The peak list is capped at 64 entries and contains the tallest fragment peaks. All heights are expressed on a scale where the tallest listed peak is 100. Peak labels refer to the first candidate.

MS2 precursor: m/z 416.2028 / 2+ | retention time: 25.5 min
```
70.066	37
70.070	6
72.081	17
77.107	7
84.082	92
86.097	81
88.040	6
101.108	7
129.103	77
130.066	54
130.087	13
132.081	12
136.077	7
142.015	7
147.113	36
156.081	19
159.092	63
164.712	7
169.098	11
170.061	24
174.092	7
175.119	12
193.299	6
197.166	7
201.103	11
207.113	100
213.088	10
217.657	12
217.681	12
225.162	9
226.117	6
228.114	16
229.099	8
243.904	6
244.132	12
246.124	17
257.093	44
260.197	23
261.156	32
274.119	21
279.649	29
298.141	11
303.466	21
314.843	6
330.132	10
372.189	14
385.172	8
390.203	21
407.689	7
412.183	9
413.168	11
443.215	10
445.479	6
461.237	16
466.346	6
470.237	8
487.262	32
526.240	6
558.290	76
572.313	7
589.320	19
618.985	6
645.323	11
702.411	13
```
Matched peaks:
- y1, 147.113
- y2, 261.156
- y3, 390.203
- y4, 461.237
- y5, 558.290
- y5^2, 279.649
- y6, 645.323
- b2, 274.119
- y1-H2O, 129.103
- y1-NH3, 130.087
- y2-NH3, 244.132
- y3-H2O, 372.189
- a2, 246.124
- parent-NH3^2, 407.689
- int PAE, 298.141
- int SPAE, 385.172
- int PAEN, 412.183
- P immonium, 70.066
- K-NH3 immonium, 84.082
- K immonium, 101.108
- W immonium, 159.092
Assignment: WSPAENK, almost certain, 99%
Modified residues: none
Error: -1.5 ppm
Intensity explained: 46%
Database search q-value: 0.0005
Source protein: Actin-related protein 2/3 complex subunit (Arpc1, O97182)
Position in protein: 108-114
Taxon: Drosophila melanogaster

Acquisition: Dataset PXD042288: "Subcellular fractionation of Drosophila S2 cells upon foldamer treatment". This sample is of Drosophila melanogaster origin. Peptides were produced with trypsin as the protease. Tandem mass spectra were obtained on Q Exactive HF by means of HCD fragmentation.